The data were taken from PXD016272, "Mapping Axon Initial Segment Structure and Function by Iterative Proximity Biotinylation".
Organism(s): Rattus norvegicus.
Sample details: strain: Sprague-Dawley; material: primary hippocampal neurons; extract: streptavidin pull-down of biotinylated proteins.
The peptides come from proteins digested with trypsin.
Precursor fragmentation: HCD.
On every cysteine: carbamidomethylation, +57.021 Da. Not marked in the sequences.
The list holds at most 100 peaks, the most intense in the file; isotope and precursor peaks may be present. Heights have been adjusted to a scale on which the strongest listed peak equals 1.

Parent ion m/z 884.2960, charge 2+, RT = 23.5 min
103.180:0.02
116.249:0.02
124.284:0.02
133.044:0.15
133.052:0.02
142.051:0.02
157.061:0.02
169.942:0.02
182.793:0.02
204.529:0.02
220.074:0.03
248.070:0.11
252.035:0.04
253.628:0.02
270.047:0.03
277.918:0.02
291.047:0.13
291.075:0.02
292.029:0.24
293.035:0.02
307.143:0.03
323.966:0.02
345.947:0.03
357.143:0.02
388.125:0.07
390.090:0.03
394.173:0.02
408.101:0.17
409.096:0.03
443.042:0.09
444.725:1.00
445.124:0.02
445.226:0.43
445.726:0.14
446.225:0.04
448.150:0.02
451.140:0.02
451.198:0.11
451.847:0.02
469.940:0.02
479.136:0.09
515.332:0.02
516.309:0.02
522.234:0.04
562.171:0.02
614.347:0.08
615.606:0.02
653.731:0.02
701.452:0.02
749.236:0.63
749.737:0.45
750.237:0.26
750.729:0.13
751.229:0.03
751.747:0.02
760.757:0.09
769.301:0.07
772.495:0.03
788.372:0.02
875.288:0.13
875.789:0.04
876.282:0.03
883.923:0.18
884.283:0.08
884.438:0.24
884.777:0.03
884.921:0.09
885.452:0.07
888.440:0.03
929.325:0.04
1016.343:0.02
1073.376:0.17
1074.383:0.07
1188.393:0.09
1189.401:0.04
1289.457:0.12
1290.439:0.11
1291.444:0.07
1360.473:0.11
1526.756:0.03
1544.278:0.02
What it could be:
#1 CSCATDGSCSCAGSCK | very high, 99%
Molecular formula: C61H102N22O29S5; Error: -0.7 ppm; Backbone bonds with an ion: 12 of 15; Peptide ends: one end was not made by the enzyme
Assignments:
* 133.044 = a1
* 220.074 = a2
* 248.070 = b2
* 307.143 = y2
* 390.090 = b3-H2O
* 394.173 = y3
* 408.101 = b3
* 448.150 = CATD internal
* 451.140 = a4
* 451.198 = y4
* 479.136 = b4
* 522.234 = y5
* 562.171 = b5-H2O
* 751.747 = y14-H2O²⁺
* 760.757 = y14²⁺
* 769.301 = y7
* 875.288 = precursor-H2O²⁺
* 875.789 = precursor-H2O²⁺ iso1
* 929.325 = y8
* 1016.343 = y9
* 1073.376 = y10
* 1074.383 = y10 iso1
* 1188.393 = y11
* 1189.401 = y11 iso1
* 1289.457 = y12
* 1360.473 = y13